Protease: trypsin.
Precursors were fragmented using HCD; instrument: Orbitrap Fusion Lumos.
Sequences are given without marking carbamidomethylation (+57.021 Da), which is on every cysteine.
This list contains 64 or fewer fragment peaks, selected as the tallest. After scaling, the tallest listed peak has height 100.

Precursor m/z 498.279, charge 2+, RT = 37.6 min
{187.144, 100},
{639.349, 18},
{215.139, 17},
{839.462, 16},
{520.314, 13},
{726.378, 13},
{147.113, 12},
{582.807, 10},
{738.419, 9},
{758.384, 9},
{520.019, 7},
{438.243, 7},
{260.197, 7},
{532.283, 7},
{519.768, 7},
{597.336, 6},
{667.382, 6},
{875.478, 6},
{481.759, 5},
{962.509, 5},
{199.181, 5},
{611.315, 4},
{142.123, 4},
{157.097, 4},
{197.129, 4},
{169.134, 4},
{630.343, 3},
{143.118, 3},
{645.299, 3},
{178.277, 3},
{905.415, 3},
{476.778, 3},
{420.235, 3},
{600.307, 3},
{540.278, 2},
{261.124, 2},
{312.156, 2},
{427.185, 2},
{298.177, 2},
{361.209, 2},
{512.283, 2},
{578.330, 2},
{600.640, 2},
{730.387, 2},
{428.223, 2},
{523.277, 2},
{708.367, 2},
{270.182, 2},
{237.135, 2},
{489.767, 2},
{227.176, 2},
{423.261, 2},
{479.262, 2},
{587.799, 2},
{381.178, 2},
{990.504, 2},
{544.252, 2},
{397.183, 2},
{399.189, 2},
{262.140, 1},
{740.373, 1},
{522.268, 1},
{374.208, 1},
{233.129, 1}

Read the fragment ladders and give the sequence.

Neutral mass 994.543 Da (precursor m/z 498.279, 2+).

y ladder, read from the C-terminal end, beginning with water plus a proton (19.018):
y1 147.113: +128.095 = K
y2 262.140: +115.027 = D
y3 361.209: +99.069 = V
y5 597.336: +236.127 = tentatively H + V, order unknown
y6 726.378: +129.042 = E
y7 839.462: +113.084 = L/I
Going from the last y ion to the whole peptide (MH+): 156.09 = tentatively R, or G + V, order unknown

The b-ion series, read from the N-terminus, with a start of 1.007 (one proton):
b ion 157.097: +156.090 = tentatively R, or G + V, order unknown
b ion 270.182: +113.085 = L/I

These singly charged ions give only part of the sequence: (156.090 Da)LE(236.127 Da)VDK. Any L could be I.

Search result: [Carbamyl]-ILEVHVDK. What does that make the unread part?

[Carbamyl]-I accounts for the 156.090 gap (calc. 156.090).
VH accounts for the 236.127 gap (calc. 236.127).
The whole peptide comes to 994.545 Da, against 994.543 measured.

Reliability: highly likely
Peak assignments: 147.113 y1 | 157.097 b1 | 262.140 y2 | 270.182 b2 | 361.209 y3 | 420.235 y7(2+) | 489.767 prec-NH3(2+) | 597.336 y5 | 708.367 y6-H2O | 726.378 y6 | 839.462 y7